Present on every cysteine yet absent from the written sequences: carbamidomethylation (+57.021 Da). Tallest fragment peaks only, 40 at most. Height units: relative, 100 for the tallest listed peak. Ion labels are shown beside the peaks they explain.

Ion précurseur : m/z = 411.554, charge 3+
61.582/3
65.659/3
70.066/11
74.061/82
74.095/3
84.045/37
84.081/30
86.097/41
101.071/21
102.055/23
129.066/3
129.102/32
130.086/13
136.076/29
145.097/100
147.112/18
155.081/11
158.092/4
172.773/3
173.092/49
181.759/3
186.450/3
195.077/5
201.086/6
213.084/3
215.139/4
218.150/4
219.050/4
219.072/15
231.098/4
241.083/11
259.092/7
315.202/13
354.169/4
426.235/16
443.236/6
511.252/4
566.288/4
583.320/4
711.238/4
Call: unidentified

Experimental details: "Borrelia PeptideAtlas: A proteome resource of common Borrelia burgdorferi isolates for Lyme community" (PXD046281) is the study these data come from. The sample material stems from Borreliella burgdorferi. Recorded for this sample: strain: B31-5A4; method: Q Exactive.